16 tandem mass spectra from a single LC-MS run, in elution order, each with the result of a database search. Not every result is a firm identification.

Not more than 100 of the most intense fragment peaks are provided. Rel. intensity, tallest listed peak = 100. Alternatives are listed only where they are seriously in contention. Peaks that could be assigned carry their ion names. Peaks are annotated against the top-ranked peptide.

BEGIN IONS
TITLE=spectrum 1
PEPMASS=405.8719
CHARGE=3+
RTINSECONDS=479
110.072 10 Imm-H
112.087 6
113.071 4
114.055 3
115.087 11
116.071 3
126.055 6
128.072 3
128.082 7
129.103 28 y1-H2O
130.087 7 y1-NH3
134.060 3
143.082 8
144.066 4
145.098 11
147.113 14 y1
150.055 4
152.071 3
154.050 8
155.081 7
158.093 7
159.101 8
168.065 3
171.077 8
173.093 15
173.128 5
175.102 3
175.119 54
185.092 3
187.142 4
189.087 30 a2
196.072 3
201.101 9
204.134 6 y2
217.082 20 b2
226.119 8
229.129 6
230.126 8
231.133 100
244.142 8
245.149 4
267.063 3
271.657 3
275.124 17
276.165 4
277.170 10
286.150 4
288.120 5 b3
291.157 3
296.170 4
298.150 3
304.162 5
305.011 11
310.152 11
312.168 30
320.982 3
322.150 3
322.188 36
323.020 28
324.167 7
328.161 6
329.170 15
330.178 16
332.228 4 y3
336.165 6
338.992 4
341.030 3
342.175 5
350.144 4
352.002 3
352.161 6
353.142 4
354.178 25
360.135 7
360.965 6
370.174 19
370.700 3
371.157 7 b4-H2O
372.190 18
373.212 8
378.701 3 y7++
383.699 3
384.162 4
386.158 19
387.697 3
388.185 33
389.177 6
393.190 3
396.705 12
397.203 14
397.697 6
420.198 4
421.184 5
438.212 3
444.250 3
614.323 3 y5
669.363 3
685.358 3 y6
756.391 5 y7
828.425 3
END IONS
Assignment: SEATAAAEH[+15.9949]KGK, probability 0.40
Observed mass: 1214.594 Da

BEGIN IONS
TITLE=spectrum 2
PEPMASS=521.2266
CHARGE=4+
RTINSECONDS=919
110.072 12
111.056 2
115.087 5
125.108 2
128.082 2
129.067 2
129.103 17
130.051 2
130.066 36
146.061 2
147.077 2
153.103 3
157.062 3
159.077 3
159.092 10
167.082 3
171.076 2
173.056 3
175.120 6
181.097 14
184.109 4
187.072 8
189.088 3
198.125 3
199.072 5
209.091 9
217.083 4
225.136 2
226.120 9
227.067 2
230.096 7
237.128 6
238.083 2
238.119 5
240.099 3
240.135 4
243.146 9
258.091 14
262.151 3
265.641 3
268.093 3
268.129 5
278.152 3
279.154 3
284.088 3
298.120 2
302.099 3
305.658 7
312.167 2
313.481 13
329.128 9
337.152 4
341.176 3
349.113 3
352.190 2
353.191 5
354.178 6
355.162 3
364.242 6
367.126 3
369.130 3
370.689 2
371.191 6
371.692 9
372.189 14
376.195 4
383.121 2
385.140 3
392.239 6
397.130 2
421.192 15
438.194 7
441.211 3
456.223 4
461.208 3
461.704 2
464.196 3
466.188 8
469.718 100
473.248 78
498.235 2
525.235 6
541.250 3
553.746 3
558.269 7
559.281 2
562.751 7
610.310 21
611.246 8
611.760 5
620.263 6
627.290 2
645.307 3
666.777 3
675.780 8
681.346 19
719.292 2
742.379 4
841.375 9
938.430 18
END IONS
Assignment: none found
Observed mass: 2080.877 Da

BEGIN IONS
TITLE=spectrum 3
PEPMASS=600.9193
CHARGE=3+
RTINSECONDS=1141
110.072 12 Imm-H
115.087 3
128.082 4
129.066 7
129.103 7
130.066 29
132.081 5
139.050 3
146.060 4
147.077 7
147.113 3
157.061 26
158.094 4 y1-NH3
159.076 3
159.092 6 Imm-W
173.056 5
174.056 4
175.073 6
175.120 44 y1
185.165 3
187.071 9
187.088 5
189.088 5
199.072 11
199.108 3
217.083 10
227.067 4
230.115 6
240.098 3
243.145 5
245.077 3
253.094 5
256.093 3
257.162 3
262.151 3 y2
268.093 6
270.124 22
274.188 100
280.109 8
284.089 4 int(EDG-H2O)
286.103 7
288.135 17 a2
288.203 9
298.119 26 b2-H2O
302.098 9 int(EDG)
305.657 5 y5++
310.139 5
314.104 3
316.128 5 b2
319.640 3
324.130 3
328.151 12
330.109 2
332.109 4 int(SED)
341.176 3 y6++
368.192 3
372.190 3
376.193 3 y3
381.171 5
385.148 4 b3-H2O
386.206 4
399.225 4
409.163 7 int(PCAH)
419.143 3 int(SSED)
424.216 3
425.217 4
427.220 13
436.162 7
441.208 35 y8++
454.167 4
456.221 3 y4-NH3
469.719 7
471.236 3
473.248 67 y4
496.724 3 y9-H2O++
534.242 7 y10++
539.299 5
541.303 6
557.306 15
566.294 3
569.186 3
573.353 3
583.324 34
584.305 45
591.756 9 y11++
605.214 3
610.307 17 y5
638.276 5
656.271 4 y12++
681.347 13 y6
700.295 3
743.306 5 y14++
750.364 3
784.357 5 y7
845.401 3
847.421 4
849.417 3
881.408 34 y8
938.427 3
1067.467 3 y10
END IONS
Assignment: EWSSEDGEPCAHPNSR, probability 0.90
Precursor error: +10.6 ppm
Observed mass: 1799.736 Da

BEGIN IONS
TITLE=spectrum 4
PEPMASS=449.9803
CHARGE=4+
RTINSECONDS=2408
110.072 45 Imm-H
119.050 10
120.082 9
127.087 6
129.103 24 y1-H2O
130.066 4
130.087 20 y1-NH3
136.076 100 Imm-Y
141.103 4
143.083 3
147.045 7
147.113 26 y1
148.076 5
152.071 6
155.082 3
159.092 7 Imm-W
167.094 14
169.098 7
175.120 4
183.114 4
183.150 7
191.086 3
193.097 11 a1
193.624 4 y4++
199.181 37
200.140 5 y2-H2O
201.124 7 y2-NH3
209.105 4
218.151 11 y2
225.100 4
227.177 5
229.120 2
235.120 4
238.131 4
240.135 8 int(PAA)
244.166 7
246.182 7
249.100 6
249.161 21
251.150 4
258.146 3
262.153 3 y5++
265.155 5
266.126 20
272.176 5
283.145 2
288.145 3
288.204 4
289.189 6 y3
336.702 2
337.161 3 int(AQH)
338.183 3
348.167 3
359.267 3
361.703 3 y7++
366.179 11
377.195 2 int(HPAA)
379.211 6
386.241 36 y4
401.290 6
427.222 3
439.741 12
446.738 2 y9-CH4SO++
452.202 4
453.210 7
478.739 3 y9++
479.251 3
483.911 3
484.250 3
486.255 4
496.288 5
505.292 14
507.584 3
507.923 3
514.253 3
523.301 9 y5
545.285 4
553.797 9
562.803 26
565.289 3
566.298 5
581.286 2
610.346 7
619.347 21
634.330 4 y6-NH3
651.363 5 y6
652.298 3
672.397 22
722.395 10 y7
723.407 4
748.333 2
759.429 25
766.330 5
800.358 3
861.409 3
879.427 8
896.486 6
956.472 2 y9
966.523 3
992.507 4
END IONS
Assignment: [+57.0215]-YLAHWLSM[+15.9949]AQHPAAK, probability 0.50; alternatively YLAH[+57.0215]WLSM[+15.9949]AQHPAAK, probability 0.20
The site of the modification is ambiguous.
Observed mass: 1795.892 Da

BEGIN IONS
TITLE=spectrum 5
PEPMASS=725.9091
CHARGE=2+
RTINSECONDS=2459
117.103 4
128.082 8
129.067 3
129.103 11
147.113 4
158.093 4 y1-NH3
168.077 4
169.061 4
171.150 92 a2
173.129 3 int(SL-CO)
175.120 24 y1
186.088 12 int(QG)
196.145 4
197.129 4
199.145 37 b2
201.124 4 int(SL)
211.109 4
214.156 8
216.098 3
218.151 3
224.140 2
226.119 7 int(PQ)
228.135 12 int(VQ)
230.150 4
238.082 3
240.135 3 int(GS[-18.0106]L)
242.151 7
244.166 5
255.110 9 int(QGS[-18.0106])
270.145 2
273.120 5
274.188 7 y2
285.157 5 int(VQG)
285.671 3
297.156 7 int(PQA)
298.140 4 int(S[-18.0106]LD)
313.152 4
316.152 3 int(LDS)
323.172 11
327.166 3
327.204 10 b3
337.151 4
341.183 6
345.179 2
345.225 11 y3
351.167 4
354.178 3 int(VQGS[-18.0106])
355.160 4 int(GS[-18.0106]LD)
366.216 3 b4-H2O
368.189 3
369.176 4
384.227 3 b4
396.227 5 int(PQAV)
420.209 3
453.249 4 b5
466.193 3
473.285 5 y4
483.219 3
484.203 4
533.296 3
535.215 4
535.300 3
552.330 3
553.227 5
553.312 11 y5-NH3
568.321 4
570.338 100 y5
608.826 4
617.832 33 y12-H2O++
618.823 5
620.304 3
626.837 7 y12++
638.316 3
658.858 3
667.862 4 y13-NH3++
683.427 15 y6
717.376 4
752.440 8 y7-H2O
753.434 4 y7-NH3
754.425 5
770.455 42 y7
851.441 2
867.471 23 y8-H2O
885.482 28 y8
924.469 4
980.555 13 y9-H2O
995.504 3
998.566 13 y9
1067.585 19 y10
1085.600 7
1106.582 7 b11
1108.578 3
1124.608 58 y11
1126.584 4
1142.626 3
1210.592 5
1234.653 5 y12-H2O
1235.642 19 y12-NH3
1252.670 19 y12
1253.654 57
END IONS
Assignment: VVQGS[-18.0106]LDSLPQAVR, probability 0.80; alternatively VVQGSLD[-18.0106]SLPQAVR, probability 0.10
The site of the modification is ambiguous.
Observed mass: 1449.804 Da

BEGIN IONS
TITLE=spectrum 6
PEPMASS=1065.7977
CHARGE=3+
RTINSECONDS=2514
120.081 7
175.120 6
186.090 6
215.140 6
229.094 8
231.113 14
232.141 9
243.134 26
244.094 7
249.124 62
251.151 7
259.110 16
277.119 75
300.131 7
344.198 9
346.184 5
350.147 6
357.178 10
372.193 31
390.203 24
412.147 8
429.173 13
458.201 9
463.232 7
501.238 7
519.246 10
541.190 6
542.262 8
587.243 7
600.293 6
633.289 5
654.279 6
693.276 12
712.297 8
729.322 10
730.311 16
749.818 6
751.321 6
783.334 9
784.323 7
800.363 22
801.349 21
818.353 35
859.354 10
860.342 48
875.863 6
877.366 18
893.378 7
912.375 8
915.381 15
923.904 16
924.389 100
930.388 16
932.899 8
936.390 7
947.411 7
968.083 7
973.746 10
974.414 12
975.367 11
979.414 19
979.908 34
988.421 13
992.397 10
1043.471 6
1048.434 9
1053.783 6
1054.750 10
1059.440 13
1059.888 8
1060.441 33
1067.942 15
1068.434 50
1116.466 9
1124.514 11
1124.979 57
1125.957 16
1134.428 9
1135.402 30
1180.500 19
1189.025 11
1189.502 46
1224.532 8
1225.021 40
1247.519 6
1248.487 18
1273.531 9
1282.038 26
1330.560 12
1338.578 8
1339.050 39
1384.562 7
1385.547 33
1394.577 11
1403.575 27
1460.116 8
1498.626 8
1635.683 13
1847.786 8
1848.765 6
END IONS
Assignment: no confident match
Observed mass: 3194.371 Da

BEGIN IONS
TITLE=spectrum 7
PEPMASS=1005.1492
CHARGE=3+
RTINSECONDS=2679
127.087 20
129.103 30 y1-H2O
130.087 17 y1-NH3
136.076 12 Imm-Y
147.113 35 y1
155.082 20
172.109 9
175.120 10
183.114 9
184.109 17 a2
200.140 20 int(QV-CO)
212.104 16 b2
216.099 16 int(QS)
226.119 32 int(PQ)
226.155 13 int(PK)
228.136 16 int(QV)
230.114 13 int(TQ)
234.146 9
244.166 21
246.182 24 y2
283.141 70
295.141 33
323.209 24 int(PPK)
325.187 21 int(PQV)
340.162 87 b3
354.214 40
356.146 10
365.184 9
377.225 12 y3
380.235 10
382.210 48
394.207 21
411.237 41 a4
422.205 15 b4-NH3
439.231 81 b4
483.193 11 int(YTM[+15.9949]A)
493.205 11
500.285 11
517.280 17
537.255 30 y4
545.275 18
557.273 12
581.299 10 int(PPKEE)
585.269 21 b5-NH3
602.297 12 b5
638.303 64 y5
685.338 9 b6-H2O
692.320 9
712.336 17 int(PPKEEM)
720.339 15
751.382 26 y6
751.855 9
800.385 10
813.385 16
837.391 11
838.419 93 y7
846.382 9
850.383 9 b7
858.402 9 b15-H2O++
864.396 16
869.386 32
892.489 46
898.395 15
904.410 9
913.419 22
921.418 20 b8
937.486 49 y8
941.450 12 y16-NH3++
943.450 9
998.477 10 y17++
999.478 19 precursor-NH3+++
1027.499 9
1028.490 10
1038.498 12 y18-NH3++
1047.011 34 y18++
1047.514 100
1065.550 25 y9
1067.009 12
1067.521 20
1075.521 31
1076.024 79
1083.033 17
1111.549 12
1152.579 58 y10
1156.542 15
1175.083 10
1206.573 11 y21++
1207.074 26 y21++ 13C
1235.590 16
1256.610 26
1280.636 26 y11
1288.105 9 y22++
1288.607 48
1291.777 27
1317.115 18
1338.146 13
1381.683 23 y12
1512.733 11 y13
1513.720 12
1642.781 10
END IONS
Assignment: [+57.0215]-GPQVYTM[+15.9949]APPKEEMTQSQVSITC[+57.0215]MVK, probability 0.70
Observed mass: 3012.426 Da

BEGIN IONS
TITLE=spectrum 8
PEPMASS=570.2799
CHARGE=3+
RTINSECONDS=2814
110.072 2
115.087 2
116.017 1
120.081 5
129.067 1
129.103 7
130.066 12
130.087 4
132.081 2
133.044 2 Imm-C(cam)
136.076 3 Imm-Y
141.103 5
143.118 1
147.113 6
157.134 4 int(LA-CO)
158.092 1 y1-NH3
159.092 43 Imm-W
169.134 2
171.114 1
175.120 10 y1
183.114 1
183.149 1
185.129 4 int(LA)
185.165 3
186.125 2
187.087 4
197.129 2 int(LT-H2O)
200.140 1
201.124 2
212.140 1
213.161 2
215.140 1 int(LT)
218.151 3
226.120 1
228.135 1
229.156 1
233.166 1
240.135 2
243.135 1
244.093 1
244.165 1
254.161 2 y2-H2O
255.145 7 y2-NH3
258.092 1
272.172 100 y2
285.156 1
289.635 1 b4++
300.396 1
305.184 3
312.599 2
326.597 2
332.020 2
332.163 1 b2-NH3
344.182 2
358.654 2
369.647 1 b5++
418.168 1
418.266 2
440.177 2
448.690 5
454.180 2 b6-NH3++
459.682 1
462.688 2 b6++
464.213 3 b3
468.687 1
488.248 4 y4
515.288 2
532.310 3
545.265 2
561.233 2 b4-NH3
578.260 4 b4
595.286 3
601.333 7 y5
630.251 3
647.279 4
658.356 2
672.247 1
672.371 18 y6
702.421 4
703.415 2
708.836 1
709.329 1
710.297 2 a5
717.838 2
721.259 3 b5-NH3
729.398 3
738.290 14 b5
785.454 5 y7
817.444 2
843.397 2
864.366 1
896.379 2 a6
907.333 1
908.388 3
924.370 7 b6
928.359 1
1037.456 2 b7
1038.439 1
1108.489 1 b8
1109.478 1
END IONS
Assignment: K[+57.0215]YDNC[+57.0215]WLALTDPR, probability 0.50; alternatively [+57.0215]-KYDNC[+57.0215]WLALTDPR, probability 0.20
The site of the modification is ambiguous.
Observed mass: 1707.818 Da

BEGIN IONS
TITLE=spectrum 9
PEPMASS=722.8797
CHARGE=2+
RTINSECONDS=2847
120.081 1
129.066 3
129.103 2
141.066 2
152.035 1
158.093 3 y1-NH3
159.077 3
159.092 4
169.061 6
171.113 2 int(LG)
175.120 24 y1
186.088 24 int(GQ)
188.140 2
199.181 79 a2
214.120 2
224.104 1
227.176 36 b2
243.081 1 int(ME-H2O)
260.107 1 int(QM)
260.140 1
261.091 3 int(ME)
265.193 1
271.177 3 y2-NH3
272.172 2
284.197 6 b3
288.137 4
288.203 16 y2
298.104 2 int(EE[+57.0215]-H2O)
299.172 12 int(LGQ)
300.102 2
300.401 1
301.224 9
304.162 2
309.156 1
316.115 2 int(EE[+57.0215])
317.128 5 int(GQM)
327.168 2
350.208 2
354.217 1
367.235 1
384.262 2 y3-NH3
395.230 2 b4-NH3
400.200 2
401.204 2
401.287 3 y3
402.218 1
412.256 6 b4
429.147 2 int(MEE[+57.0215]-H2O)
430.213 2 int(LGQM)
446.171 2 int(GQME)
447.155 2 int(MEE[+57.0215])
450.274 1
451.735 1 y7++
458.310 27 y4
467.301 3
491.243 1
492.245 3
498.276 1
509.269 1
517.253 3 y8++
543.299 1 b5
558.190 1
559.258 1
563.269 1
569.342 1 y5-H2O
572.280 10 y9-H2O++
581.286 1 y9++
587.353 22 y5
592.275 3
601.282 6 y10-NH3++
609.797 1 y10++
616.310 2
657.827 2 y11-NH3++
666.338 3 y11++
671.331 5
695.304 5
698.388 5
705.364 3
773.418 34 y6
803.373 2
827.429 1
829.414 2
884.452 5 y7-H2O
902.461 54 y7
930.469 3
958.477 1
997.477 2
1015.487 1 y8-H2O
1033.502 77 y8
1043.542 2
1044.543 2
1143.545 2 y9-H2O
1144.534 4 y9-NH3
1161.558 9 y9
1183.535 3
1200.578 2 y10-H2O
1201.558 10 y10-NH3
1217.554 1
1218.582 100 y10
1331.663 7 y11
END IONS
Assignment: LLGQMEE[+57.0215]EGILR, probability 0.70; alternatively LLGQME[+57.0215]EEGILR, probability 0.05
The site of the modification is ambiguous.
Observed mass: 1443.745 Da

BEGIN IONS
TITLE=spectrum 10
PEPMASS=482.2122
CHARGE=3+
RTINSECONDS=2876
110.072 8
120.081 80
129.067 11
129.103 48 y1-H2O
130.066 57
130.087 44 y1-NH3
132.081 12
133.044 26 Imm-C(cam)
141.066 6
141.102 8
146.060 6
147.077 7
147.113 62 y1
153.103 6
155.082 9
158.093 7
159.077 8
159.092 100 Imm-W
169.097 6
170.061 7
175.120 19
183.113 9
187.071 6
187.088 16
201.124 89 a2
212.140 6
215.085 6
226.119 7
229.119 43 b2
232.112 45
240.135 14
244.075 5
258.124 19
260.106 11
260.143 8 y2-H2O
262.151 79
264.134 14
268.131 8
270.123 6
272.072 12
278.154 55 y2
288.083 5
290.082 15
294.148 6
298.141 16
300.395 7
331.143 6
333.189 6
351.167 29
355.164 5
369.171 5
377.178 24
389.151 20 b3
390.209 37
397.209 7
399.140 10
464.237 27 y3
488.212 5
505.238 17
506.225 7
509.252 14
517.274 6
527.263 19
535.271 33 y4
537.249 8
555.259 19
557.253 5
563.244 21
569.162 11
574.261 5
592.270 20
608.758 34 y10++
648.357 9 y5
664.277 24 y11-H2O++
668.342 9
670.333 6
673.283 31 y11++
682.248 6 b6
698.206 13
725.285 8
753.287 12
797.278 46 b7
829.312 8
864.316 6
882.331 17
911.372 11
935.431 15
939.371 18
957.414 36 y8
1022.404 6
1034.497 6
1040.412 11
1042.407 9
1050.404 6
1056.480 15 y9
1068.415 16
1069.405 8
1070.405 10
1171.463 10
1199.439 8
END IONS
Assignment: VEC[+57.0215]VGDDIAWMK with a sodium ion in place of a proton (+21.982 Da) (unlocalised), probability 0.90
Observed mass: 1443.615 Da

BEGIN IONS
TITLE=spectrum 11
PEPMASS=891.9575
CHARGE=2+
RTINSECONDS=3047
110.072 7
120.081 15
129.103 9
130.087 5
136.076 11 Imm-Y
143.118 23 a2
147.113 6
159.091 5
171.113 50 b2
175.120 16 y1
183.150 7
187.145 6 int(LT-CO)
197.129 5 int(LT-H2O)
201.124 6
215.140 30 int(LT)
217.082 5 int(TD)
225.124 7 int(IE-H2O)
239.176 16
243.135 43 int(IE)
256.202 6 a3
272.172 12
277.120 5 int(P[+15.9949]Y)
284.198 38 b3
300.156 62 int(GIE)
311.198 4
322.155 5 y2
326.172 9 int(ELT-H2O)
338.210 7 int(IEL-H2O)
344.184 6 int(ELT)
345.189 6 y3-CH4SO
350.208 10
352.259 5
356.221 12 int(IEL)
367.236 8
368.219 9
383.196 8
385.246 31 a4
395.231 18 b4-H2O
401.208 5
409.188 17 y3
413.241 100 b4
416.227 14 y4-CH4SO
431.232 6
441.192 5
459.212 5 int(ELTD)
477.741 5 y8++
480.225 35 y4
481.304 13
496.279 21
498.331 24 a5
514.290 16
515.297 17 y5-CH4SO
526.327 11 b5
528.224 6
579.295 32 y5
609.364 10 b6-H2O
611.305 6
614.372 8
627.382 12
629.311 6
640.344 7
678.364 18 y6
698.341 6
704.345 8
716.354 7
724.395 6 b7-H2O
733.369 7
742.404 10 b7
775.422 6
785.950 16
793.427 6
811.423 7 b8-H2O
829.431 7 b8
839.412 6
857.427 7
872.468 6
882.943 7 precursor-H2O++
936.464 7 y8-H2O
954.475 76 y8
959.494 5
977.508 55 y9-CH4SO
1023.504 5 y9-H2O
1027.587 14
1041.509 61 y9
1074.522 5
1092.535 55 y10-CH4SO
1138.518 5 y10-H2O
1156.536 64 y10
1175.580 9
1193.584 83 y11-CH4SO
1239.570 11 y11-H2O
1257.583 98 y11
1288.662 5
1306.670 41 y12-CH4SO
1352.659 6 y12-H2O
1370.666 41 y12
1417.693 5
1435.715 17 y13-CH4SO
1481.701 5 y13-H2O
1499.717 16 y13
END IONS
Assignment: IGIELTDSP[+15.9949]YVVASM[+15.9949]R, probability 0.65
Observed mass: 1781.900 Da

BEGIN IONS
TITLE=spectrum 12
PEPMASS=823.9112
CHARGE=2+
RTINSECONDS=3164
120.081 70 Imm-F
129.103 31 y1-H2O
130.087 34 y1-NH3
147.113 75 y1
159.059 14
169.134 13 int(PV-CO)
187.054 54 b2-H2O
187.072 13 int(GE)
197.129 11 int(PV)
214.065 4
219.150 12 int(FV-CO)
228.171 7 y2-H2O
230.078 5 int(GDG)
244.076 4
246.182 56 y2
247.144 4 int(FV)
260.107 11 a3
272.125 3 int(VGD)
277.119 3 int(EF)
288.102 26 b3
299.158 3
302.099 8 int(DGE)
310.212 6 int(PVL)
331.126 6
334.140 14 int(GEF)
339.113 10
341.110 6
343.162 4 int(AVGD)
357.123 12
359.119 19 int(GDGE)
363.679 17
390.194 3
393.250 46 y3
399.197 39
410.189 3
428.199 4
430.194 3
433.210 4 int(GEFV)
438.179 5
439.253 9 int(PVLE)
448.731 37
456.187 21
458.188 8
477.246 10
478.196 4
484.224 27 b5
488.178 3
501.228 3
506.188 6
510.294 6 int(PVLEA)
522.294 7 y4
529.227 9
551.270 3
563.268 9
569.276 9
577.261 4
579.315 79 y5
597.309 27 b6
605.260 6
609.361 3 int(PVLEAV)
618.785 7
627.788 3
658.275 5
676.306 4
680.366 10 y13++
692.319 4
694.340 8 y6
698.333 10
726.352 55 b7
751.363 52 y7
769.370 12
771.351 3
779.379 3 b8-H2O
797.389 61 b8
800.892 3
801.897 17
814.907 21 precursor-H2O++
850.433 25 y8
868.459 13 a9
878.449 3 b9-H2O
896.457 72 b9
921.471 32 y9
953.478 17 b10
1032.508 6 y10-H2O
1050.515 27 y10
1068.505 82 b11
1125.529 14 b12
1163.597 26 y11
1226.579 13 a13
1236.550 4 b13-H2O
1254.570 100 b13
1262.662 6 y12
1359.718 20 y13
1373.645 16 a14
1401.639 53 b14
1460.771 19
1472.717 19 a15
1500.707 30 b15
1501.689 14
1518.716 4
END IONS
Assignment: M[+15.9949]GT[-18.0106]PVLEAVGDGEFVK, probability 0.40
Observed mass: 1645.808 Da

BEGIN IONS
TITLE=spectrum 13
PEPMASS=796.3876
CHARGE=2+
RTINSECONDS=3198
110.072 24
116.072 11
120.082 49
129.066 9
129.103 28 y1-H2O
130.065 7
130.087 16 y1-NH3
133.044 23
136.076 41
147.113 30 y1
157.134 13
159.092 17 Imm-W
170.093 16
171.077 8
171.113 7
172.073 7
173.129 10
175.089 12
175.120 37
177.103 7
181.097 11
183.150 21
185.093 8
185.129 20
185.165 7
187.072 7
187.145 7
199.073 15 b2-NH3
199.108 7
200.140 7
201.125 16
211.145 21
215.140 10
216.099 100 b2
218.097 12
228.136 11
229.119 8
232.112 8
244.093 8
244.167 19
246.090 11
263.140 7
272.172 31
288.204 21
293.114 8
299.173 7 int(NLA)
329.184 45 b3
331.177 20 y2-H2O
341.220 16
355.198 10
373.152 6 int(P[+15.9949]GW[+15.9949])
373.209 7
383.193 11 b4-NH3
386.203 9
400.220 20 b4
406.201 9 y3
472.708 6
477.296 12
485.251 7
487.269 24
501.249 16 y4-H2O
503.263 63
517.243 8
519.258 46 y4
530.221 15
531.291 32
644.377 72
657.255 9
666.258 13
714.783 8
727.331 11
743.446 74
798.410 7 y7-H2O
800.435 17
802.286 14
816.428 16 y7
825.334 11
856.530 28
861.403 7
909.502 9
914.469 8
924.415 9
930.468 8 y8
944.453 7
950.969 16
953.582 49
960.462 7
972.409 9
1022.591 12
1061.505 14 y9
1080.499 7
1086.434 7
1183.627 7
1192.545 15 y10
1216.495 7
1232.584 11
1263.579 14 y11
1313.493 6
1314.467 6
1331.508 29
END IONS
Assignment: TNLAMMNPSLP[+15.9949]GW[+15.9949]K, probability 0.45; alternatively TNLAMM[+15.9949]NPSLPGW[+15.9949]K, probability 0.10; alternatively TNLAMMNP[+15.9949]SLPGW[+15.9949]K, probability 0.05; alternatively TNLAMM[+15.9949]NPSLP[+15.9949]GWK, probability 0.05
The site of the modification is ambiguous.
Observed mass: 1590.761 Da

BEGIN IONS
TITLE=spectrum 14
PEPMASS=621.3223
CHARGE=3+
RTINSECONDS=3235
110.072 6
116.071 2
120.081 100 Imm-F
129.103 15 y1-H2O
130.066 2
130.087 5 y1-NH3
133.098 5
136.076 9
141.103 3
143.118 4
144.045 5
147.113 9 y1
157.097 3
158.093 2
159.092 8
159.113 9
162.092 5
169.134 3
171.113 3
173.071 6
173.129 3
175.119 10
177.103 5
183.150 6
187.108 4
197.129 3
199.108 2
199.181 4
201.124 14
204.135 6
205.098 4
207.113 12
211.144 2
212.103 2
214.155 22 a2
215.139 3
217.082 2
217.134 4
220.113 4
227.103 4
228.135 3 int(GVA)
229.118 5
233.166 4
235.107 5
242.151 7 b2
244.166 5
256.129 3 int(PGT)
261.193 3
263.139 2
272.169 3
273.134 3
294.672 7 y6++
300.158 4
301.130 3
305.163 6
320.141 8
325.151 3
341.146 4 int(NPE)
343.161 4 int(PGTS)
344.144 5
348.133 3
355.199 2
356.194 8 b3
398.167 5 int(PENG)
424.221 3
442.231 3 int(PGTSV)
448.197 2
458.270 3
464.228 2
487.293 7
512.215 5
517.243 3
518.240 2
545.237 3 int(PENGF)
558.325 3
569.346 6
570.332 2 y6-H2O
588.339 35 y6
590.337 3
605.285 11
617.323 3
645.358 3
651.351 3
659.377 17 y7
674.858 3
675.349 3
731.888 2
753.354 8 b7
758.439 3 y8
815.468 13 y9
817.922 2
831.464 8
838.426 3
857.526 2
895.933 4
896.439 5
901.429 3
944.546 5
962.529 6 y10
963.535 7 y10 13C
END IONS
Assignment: [+57.0215]-AINPENGFFGVAPGTSVK, probability 0.75
Observed mass: 1860.945 Da

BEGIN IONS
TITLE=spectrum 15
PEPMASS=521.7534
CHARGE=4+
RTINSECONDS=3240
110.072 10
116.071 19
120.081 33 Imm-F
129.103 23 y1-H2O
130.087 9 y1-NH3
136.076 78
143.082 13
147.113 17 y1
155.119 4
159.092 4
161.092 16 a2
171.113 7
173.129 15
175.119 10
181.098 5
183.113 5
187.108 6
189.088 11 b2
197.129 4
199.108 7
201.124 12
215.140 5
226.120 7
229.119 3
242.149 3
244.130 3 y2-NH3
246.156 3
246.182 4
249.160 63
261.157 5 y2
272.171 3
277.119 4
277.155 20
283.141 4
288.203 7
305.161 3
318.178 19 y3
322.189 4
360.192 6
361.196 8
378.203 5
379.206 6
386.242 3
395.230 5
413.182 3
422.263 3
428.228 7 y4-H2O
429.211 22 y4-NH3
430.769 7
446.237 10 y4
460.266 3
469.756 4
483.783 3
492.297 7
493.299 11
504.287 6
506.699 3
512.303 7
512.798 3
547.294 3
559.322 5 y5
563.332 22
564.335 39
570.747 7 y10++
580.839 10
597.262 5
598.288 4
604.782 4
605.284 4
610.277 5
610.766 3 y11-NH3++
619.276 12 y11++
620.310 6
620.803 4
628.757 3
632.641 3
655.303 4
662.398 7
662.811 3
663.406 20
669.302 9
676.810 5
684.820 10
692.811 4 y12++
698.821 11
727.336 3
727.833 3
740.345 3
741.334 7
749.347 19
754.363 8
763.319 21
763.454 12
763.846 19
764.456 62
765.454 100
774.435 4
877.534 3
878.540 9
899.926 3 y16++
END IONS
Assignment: STPTLTVFPPSTEELQGNK and a calcium ion in place of two protons (+37.947 Da), position not fixed by the fragments, probability 0.75
Observed mass: 2082.984 Da

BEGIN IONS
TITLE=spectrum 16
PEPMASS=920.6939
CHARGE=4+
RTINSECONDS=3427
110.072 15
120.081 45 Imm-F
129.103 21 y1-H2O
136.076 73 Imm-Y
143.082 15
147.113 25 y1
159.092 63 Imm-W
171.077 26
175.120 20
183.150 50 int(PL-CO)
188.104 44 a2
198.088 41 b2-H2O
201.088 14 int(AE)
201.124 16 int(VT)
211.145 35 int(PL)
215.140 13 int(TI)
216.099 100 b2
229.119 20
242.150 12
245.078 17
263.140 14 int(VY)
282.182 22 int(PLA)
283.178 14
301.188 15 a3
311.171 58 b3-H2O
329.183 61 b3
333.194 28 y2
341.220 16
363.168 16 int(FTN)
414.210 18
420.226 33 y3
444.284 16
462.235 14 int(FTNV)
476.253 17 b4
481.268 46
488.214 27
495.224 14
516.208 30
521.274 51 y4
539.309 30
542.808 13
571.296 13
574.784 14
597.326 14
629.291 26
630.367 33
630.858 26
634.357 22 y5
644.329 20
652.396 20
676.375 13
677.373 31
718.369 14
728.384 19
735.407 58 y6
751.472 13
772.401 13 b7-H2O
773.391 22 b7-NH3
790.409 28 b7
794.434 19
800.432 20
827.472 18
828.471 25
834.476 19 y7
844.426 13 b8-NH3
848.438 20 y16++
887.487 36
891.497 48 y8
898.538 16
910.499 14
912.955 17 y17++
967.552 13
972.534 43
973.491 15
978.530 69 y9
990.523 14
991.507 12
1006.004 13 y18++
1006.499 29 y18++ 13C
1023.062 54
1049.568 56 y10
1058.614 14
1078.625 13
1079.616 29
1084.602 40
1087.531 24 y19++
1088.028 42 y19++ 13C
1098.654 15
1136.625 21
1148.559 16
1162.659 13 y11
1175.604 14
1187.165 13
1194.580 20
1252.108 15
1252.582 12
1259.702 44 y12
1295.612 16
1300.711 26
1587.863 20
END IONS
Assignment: NTIFTNVAETSDGGVYWEGIDEPLASGVTITSWK with a sodium ion in place of a proton (+21.982 Da); the site is not settled, probability 0.90
Observed mass: 3678.746 Da

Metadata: The sample was obtained from Homo sapiens. The peptides come from proteins digested with trypsin. Fragmentation was carried out by HCD, with Q Exactive as the instrument.